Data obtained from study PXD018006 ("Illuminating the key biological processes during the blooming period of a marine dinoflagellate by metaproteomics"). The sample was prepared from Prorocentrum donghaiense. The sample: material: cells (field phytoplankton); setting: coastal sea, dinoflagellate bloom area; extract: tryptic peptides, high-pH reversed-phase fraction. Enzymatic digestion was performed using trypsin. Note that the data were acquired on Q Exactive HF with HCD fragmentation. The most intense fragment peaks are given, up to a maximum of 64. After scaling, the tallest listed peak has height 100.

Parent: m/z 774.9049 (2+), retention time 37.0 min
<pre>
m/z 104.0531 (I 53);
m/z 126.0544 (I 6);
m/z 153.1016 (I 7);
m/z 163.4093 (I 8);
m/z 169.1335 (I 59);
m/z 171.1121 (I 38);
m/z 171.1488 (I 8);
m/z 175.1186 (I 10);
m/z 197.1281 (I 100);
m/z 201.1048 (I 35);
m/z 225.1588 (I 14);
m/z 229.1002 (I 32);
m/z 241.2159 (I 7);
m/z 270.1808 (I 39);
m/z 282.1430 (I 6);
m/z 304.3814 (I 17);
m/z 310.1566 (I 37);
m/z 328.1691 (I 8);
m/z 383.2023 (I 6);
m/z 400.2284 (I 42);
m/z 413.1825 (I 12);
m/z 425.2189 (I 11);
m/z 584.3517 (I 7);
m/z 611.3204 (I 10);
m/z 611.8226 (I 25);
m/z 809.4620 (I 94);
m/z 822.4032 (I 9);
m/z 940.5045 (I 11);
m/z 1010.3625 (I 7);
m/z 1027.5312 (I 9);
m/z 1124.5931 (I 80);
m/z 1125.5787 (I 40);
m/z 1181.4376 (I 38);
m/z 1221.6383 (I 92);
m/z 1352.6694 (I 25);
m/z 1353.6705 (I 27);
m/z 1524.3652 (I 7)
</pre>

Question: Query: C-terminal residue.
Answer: R = arginine.

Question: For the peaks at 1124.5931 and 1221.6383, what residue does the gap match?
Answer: Between the peaks lies a gap of 97.0452, matching proline (P), for which the residue mass is 97.0528.

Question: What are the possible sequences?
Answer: VPMPPAM[Oxidation]PQALPAGR
ID confidence: very strong
Other possibilities: -

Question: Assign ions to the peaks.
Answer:
175.1186 y1
400.2284 y4
584.3517 y6
809.4620 y8
1027.5312 y10
1124.5931 y11
1221.6383 y12
611.3204 y12²⁺
1352.6694 y13
197.1281 b2
328.1691 b3
425.2189 b4
383.2023 y4-NH3
310.1566 b3-H2O
169.1335 a2
201.1048 internal PM-CO
229.1002 internal PM
413.1825 internal PPAM[Oxidation]
104.0531 Imm-M
1353.6705 y13 M+1

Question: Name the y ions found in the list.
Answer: y1, y4, y6, y8, y10, y11, y12 and y13.

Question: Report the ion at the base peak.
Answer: At m/z 197.1281 the ion is b2, which denotes the first 2 residues (VP), charge 1+.